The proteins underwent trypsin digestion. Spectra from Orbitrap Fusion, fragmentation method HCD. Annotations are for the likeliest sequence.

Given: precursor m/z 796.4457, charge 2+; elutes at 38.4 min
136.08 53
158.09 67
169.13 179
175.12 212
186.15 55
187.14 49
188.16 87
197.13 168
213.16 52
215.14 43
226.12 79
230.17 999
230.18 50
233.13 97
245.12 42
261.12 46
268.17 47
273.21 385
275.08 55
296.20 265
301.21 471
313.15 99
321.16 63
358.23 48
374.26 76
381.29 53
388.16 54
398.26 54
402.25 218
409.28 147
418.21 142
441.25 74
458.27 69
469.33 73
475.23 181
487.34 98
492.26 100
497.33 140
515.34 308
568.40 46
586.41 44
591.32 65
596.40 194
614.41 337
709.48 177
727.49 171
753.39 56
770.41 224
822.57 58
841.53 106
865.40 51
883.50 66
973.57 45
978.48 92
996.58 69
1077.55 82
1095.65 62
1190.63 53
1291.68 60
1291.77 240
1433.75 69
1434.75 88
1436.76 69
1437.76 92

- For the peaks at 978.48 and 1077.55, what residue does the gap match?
  The observed gap, 99.07, agrees with the residue mass of valine (V), 99.07.

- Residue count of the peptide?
  The peptide is 12 residues long.

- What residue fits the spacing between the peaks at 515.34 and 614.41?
  For a gap of 99.07, the match is valine (V), with residue mass 99.07.

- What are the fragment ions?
  175.12 = y1; 492.26 = y4; 591.32 = y5; 865.40 = y7; 978.48 = y8; 1077.55 = y9; 1190.63 = y10; 1291.68 = y11; 301.21 = b1; 402.25 = b2; 515.34 = b3; 614.41 = b4; 727.49 = b5; 841.53 = b6; 158.09 = y1-NH3; 321.16 = y2-NH3; 418.21 = y3-NH3; 475.23 = y4-NH3; 497.33 = b3-H2O; 596.40 = b4-H2O; 709.48 = b5-H2O; 273.21 = a1; 374.26 = a2; 487.34 = a3; 586.41 = a4; 187.14 = TL-CO internal; 197.13 = TL-H2O internal; 213.16 = LV internal; 215.14 = TL internal; 233.13 = PY-CO internal; 261.12 = PY internal; 275.08 = NC[Carbamidomethyl] internal; 388.16 = LNC[Carbamidomethyl] internal; 136.08 = Imm-Y; 230.17 = tag ion

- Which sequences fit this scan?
  [TMT6plex]-ATLVLNC[Carbamidomethyl]VGPYR - 99%

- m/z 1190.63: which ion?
  m/z: 1190.63 | Ion: y10 | Description: the last 10 residues (LVLNCVGPYR), charge 1+

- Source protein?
  Saccharopine dehydrogenase-like oxidoreductase (Sccpdh, Q6AY30), residues 92 to 103.

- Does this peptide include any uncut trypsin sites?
  Zero missed sites.

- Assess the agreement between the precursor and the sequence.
  A theoretical m/z of 796.4450 puts the error at +0.9 ppm.